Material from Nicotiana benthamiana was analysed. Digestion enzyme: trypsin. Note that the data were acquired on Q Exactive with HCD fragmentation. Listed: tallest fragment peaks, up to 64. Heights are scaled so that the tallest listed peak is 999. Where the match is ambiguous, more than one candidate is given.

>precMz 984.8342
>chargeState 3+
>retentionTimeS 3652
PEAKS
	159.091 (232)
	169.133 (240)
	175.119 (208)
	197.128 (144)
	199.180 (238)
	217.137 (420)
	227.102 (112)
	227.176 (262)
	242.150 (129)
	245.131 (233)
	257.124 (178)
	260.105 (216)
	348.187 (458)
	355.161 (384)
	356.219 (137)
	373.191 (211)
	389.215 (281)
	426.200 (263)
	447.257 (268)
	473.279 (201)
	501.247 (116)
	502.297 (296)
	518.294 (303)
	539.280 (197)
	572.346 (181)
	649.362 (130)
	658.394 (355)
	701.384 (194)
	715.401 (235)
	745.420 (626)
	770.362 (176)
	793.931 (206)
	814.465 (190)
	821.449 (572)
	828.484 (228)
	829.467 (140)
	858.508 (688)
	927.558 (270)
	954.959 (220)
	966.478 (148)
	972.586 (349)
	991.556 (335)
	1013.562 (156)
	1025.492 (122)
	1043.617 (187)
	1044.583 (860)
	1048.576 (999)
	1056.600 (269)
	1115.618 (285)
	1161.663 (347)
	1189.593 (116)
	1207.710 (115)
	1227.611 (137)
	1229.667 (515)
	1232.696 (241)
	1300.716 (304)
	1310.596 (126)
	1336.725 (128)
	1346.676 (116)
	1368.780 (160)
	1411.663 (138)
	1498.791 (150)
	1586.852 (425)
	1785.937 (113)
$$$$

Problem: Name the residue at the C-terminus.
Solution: K, that is, lysine.

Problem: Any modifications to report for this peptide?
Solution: No modifications to list.

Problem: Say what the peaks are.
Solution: Imm-W 159.091, a2 217.137, b2 245.131, ANA internal 257.124, y4 348.187, b3 373.191, y5 447.257, b4 501.247, y6 518.294, y8 745.420, b13++ 770.362, y9 858.508, b17++ 954.959, y10 1044.583, y11 1115.618, y12 1229.667, y13 1300.716, b11 1310.596, b12 1411.663

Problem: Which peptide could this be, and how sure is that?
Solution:
1) IMQQVDEDHTLTQLANAWLNLAVGGSK	0.99

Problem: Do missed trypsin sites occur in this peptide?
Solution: No, none.

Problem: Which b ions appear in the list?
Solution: b2, b3, b4, b11, b12, b13 and b17.

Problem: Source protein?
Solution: Coatomer subunit epsilon (LOC104249163, A0A1U7YIA4, Nicotiana sylvestris), residues 160 to 186.